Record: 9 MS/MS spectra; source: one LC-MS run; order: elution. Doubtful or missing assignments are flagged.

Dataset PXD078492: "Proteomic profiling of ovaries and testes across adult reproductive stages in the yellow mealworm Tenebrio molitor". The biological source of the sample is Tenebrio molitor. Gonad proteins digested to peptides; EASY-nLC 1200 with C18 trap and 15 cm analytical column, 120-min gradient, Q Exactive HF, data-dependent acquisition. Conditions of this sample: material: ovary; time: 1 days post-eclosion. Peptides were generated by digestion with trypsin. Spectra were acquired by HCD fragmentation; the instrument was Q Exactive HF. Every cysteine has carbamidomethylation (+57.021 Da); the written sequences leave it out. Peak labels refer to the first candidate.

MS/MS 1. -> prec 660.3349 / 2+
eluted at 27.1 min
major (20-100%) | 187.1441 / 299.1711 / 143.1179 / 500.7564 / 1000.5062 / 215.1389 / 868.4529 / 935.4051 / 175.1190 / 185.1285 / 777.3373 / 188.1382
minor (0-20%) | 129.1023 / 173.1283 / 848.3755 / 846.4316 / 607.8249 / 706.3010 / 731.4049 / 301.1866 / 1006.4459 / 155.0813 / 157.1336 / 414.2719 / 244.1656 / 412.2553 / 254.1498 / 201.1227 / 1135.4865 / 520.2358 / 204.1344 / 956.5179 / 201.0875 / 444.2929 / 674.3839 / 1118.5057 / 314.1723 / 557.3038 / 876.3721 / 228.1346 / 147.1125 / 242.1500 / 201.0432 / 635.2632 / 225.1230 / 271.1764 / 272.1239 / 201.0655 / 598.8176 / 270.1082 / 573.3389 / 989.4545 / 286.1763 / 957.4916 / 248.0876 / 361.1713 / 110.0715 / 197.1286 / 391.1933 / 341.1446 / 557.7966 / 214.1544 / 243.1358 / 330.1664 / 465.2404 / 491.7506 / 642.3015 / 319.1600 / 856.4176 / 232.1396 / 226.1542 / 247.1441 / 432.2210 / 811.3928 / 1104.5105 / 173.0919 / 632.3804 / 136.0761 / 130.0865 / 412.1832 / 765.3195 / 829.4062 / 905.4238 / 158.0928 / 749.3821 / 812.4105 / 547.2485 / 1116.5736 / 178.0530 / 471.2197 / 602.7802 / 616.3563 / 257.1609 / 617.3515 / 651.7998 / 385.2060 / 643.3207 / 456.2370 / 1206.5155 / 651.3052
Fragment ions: nothing assigned
Proposed peptides: no peptide assigned

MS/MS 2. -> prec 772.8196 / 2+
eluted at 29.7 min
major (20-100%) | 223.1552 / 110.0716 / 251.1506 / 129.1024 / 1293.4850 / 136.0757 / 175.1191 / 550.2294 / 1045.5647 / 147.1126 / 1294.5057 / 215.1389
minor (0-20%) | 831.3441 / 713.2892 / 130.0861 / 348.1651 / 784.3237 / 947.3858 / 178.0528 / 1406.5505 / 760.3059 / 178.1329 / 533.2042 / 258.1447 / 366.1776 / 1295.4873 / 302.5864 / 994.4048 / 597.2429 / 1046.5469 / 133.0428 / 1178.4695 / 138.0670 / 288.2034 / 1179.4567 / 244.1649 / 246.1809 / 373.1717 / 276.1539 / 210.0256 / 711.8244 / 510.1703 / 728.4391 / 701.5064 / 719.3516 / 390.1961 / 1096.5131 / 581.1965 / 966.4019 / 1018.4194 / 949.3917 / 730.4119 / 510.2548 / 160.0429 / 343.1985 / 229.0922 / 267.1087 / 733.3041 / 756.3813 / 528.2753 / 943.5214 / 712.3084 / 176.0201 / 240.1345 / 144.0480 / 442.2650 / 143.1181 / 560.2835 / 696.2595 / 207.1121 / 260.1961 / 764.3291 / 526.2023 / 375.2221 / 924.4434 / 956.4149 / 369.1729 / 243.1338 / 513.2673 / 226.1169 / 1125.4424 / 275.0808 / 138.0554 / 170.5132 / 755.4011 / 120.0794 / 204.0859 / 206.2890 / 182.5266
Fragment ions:
* 110.0716 = immonium H
* 129.1024 = y1-H2O
* 130.0861 = y1-NH3
* 133.0428 = immonium C(cam)
* 136.0757 = immonium Y
* 147.1126 = y1
* 223.1552 = a2
* 251.1506 = b2
* 258.1447 = y2-H2O
* 275.0808 = int. CN
* 276.1539 = y2
* 348.1651 = b3-H2O
* 366.1776 = b3
* 373.1717 = y3-NH3
* 390.1961 = y3
* 526.2023 = b4
* 533.2042 = y4-NH3
* 550.2294 = y4
* 597.2429 = b5
* 696.2595 = y5-NH3
* 713.2892 = y5
* 760.3059 = b6
* 784.3237 = y6
* 831.3441 = b7
* 947.3858 = y7
* 994.4048 = b8
* 1018.4194 = y8
* 1178.4695 = y9
* 1293.4850 = y10
* 1406.5505 = y11
Proposed peptides:
1) HIDCAYAYCNEK at M+1, 99%
Residues whose order the peaks leave open: none

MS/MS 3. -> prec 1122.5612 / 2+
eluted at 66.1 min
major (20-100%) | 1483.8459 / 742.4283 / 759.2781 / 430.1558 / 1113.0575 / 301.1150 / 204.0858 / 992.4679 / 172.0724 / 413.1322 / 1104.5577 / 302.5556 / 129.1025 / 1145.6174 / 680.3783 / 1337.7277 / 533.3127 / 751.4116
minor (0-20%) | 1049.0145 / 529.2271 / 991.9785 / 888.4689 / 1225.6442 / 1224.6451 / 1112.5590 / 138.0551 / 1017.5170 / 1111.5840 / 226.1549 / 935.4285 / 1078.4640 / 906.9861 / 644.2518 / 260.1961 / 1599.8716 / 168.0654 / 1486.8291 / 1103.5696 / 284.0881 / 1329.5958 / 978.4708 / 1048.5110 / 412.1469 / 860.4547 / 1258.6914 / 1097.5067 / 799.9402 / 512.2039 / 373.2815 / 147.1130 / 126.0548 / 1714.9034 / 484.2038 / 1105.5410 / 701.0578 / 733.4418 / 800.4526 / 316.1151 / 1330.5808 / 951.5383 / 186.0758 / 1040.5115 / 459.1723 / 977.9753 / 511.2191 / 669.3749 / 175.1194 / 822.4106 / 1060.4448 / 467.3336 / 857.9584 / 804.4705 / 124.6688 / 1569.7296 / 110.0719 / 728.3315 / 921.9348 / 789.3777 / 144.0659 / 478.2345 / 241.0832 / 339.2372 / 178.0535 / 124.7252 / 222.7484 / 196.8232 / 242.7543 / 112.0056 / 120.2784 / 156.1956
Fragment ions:
* 110.0719 = immonium H
* 129.1025 = y1-H2O
* 147.1130 = y1
* 172.0724 = b2
* 226.1549 = int. PK
* 260.1961 = y2
* 284.0881 = b3-NH3
* 301.1150 = b3
* 316.1151 = int. GEE
* 339.2372 = int. PKL
* 373.2815 = y3
* 412.1469 = b4-H2O
* 413.1322 = b4-NH3
* 430.1558 = b4
* 459.1723 = int. EVDD
* 467.3336 = int. PKLK
* 484.2038 = b9-NH3++
* 511.2191 = b5-H2O
* 512.2039 = b5-NH3
* 529.2271 = b5
* 533.3127 = y4
* 644.2518 = b6
* 680.3783 = y5
* 742.4283 = y12++
* 751.4116 = y6
* 759.2781 = b7
* 799.9402 = y13++
* 888.4689 = y7
* 906.9861 = y15++
* 935.4285 = b16++
* 991.9785 = b17++
* 1017.5170 = y8
* 1048.5110 = b18++
* 1049.0145 = b18++ 13C
* 1097.5067 = b10
* 1112.5590 = p-H2O++
* 1113.0575 = p-NH3++
* 1145.6174 = y9
* 1258.6914 = y10
* 1483.8459 = y12
Proposed peptides:
1) NGEEVDDPKLKEHAFCILK at M+2, 99%
Residues whose order the peaks leave open: N1-G2, P8-K9

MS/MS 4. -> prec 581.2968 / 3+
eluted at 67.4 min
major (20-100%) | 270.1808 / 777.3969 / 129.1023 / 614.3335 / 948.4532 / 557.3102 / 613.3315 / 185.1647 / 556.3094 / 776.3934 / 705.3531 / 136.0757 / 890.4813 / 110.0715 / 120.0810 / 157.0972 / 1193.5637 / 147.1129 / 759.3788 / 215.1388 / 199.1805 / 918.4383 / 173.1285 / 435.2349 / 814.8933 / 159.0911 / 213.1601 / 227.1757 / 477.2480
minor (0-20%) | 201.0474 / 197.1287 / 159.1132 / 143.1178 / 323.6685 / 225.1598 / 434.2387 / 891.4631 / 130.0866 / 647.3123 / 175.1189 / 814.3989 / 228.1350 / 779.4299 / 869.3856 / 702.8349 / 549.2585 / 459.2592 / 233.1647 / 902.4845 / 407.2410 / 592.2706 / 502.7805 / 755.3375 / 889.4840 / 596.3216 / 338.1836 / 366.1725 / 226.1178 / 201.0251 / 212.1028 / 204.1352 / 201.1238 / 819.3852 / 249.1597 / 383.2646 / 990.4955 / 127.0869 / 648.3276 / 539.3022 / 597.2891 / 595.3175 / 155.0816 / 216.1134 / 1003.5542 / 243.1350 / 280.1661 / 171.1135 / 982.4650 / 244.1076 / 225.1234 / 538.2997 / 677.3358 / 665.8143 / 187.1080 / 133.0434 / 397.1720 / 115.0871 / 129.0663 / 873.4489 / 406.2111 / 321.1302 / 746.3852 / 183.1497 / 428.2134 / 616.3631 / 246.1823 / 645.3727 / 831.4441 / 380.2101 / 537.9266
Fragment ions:
* 110.0715 = immonium H
* 129.1023 = y1-H2O
* 130.0866 = y1-NH3
* 133.0434 = immonium C(cam)
* 136.0757 = immonium Y
* 147.1129 = y1
* 183.1497 = a2
* 246.1823 = y2
* 380.2101 = b7++
* 406.2111 = y3
* 477.2480 = y4
* 592.2706 = y5
* 597.2891 = y10++
* 645.3727 = b6
* 665.8143 = y11++
* 755.3375 = y6
* 814.3989 = y14++
* 814.8933 = y14++ 13C
* 869.3856 = y7
* 982.4650 = y8
* 1193.5637 = y10
Proposed peptides:
1) IPTVHPNINYDACVK at M+1, 85%
2) ITPVHPNINYDACVK at M+1, 5%
These differ by one swap of neighbours.
Residues whose order the peaks leave open: P2-V4

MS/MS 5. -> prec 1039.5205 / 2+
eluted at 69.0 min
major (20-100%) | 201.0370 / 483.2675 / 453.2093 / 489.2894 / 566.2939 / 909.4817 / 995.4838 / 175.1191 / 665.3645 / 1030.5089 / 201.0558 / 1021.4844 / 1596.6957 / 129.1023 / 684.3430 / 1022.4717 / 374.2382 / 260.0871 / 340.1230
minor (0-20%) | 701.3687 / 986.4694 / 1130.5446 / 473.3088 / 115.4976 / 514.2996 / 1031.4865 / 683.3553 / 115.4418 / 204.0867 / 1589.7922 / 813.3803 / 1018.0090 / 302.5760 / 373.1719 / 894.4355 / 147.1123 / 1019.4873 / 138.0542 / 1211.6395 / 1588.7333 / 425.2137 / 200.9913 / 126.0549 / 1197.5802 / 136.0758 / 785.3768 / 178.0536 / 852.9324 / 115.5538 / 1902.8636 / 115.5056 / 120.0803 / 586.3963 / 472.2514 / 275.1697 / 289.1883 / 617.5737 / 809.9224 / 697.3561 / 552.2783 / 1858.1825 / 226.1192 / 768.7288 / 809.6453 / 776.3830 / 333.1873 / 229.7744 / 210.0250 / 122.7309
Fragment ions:
* 136.0758 = immonium Y
* 175.1191 = y1
* 260.0871 = b3
* 373.1719 = b4
* 489.2894 = y4
* 683.3553 = y6-H2O
* 684.3430 = y6-NH3
* 701.3687 = y6
* 785.3768 = b8
* 813.3803 = y7-NH3
* 852.9324 = y15++
* 909.4817 = y16++
* 1030.5089 = p-NH3++
* 1130.5446 = b11-H2O
* 1588.7333 = b15
Proposed peptides:
1) SGDIVQGQYSLVEPDGTRR at M+1, 90%
Residues whose order the peaks leave open: S1-D3, V5-Q8, Y9-E13, P14-D15, G16-R18

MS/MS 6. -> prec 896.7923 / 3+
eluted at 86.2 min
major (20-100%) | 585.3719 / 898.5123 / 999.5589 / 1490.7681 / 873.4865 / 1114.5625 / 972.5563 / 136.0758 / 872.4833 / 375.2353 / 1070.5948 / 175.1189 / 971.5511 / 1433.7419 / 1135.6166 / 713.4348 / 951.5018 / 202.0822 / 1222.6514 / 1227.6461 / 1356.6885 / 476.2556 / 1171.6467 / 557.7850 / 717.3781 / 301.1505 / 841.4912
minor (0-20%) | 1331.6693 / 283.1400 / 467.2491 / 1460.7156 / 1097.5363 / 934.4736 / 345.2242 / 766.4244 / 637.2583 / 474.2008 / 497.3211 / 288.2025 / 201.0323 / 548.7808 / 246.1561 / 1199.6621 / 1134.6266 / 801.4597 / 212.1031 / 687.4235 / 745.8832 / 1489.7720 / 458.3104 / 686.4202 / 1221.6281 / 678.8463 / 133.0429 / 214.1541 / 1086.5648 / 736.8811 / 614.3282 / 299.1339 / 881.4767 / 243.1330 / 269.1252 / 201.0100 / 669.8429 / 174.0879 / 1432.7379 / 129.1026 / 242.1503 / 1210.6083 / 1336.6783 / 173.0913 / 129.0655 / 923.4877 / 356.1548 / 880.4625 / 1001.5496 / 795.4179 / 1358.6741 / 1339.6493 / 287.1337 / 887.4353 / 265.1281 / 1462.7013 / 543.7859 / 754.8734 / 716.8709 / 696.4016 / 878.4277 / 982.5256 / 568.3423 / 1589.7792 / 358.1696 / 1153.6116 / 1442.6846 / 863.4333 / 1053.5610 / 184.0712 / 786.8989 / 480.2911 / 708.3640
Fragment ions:
* 133.0429 = immonium C(cam)
* 136.0758 = immonium Y
* 173.0913 = int. TA
* 175.1189 = y1
* 214.1541 = a2
* 242.1503 = b2
* 243.1330 = int. IE
* 269.1252 = int. TGQ-H2O
* 287.1337 = int. TGQ
* 288.2025 = y2
* 358.1696 = int. ATGQ
* 375.2353 = y3
* 467.2491 = b9-H2O++
* 476.2556 = b9++
* 480.2911 = b4-NH3
* 497.3211 = b4
* 548.7808 = b10-H2O++
* 557.7850 = b10++
* 568.3423 = y5-NH3
* 585.3719 = y5
* 614.3282 = b11++
* 669.8429 = b12-H2O++
* 678.8463 = b12++
* 696.4016 = y6-NH3
* 713.4348 = y6
* 766.4244 = b7
* 841.4912 = y7
* 863.4333 = b8-NH3
* 880.4625 = b8
* 881.4767 = y8-NH3
* 898.5123 = y8
* 934.4736 = b9-NH3
* 951.5018 = b9
* 982.5256 = y9-NH3
* 999.5589 = y9
* 1053.5610 = y10-NH3
* 1070.5948 = y10
* 1086.5648 = a10
* 1097.5363 = b10-NH3
* 1114.5625 = b10
* 1171.6467 = y11
* 1210.6083 = b11-NH3
* 1227.6461 = b11
* 1331.6693 = y12
* 1356.6885 = b12
* 1460.7156 = y13
Proposed peptides:
1) QIVRPGDNAYIECTATGQQPISIR at M+1, 99%
Residues whose order the peaks leave open: Q1-I2, V3-R4, P5-D7, P20-I21

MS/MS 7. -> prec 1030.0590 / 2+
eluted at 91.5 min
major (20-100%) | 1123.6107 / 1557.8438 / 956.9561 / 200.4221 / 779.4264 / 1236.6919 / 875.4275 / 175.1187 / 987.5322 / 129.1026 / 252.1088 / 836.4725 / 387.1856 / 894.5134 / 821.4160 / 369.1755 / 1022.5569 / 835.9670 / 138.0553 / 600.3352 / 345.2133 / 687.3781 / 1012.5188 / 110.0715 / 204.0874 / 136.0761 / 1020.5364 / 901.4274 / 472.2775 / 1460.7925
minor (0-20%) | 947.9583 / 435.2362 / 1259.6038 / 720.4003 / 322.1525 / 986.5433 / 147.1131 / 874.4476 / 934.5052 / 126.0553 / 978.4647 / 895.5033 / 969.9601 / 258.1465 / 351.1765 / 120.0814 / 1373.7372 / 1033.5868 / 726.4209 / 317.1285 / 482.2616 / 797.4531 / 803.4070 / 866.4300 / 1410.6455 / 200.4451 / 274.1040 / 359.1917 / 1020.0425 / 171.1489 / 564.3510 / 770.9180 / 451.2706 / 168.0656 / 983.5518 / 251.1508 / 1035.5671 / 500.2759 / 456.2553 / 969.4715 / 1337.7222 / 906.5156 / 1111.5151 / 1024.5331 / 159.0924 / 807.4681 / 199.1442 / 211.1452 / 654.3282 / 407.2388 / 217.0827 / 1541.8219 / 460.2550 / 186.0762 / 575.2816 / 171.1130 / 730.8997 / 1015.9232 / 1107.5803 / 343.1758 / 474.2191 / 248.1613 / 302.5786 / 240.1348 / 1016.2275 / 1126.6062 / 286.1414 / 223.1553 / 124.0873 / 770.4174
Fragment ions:
* 110.0715 = immonium H
* 136.0761 = immonium Y
* 171.1130 = b2
* 175.1187 = y1
* 211.1452 = int. LP
* 217.0827 = int. SE
* 223.1553 = int. HI-CO
* 240.1348 = b3-H2O
* 251.1508 = int. HI
* 258.1465 = b3
* 274.1040 = int. GSE
* 322.1525 = int. PSH
* 359.1917 = a4
* 369.1755 = b4-H2O
* 387.1856 = b4
* 435.2362 = int. LPSH
* 451.2706 = y3
* 472.2775 = a5
* 482.2616 = b5-H2O
* 500.2759 = b5
* 564.3510 = y4
* 654.3282 = b13++
* 687.3781 = y12++
* 730.8997 = y13++
* 770.4174 = y14-H2O++
* 770.9180 = y14-NH3++
* 779.4264 = y14++
* 803.4070 = b8-H2O
* 807.4681 = y7
* 821.4160 = b8
* 835.9670 = y15++
* 836.4725 = y15++ 13C
* 894.5134 = y8
* 934.5052 = b9
* 1020.0425 = p-H2O++
* 1020.5364 = p-NH3++
* 1022.5569 = y9
* 1035.5671 = b10
* 1123.6107 = y10
* 1236.6919 = y11
* 1373.7372 = y12
* 1460.7925 = y13
* 1557.8438 = y14
Proposed peptides:
1) LGSELPSHITQSGSVLYIR at M+2, 99%
Residues whose order the peaks leave open: L1-G2, S14-V15, Y17-I18

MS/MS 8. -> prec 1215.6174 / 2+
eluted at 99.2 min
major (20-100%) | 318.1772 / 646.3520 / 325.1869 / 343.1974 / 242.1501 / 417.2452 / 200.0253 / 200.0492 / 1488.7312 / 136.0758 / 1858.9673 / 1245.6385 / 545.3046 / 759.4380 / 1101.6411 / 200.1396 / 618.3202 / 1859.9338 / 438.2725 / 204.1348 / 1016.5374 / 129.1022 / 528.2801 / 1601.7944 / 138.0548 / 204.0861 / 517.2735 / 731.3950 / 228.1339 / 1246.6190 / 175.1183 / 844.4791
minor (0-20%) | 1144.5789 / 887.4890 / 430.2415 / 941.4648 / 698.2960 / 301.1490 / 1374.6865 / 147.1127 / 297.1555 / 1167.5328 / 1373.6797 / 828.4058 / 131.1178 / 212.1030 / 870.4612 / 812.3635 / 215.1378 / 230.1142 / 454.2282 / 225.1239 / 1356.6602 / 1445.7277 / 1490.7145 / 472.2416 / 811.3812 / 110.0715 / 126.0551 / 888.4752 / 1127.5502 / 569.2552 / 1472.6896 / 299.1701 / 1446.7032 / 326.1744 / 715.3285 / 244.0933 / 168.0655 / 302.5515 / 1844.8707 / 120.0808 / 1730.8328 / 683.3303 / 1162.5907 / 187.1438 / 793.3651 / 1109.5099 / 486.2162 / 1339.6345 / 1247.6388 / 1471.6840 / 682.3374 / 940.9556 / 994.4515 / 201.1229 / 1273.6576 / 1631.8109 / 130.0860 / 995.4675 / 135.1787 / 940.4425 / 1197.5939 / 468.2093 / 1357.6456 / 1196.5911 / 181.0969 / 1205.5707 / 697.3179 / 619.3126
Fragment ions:
* 129.1022 = y1-H2O
* 130.0860 = y1-NH3
* 147.1127 = y1
* 187.1438 = int. TI-CO
* 200.1396 = int. QV-CO
* 204.1348 = y2
* 212.1030 = int. QT-H2O
* 215.1378 = int. TI
* 225.1239 = b2-NH3
* 228.1339 = int. QV
* 230.1142 = int. QT
* 242.1501 = b2
* 244.0933 = int. EN
* 301.1490 = y3-NH3
* 318.1772 = y3
* 325.1869 = b3-H2O
* 326.1744 = b3-NH3
* 343.1974 = b3
* 417.2452 = y4
* 438.2725 = b4-H2O
* 472.2416 = int. QTIE
* 486.2162 = int. IENE
* 528.2801 = y5-NH3
* 545.3046 = y5
* 646.3520 = y6
* 682.3374 = b6-NH3
* 759.4380 = y7
* 811.3812 = b7-NH3
* 828.4058 = b7
* 870.4612 = y8-NH3
* 887.4890 = y8
* 1016.5374 = y9
* 1127.5502 = y10-NH3
* 1144.5789 = y10
* 1167.5328 = b10-NH3
* 1245.6385 = y11
* 1356.6602 = y12-NH3
* 1373.6797 = y12
* 1374.6865 = y12 13C
* 1471.6840 = y13-NH3
* 1472.6896 = y13-NH3 13C
* 1488.7312 = y13
* 1601.7944 = y14
* 1730.8328 = y15
* 1844.8707 = y16
Proposed peptides:
1) IQTIENELDQTQEQLTQVNGK at M+1, 99%
Residues whose order the peaks leave open: I1-Q2, I4-E5

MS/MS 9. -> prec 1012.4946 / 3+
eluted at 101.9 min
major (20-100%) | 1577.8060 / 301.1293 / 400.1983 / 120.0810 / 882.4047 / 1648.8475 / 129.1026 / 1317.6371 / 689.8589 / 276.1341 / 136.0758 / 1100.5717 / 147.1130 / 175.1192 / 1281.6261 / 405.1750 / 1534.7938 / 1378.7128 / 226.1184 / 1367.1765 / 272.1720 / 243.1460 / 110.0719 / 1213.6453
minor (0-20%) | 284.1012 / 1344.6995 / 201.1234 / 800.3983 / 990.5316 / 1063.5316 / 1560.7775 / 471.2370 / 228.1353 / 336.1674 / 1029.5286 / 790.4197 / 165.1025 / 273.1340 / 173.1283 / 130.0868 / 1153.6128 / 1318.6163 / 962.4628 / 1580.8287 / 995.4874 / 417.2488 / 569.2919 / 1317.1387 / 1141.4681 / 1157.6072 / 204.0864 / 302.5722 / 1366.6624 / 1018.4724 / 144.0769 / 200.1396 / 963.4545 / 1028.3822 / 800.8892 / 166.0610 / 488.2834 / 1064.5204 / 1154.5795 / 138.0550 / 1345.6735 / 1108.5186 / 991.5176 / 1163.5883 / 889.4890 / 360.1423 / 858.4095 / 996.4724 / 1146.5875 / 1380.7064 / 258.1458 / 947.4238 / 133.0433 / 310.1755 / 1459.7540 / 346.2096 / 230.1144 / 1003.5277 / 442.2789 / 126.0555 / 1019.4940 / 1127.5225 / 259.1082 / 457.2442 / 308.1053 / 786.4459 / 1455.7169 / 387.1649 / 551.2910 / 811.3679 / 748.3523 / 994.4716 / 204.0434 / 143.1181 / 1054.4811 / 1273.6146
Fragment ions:
* 110.0719 = immonium H
* 120.0810 = immonium F
* 129.1026 = y1-H2O
* 130.0868 = y1-NH3
* 136.0758 = immonium Y
* 147.1130 = y1
* 273.1340 = a2
* 301.1293 = b2
* 310.1755 = y2
* 400.1983 = b3
* 457.2442 = y3
* 471.2370 = b4
* 748.3523 = y5
* 1063.5316 = y8
* 1281.6261 = y21++
* 1317.1387 = y22++
* 1317.6371 = y10-NH3
* 1366.6624 = y23++
* 1534.7938 = y12
Proposed peptides:
1) YHVAPSALEHYETSLRDPAFYQFYK at M+3, 90%
Residues whose order the peaks leave open: Y1-H2, P5-T13, S14-D17, P18-F20, Y21-Q22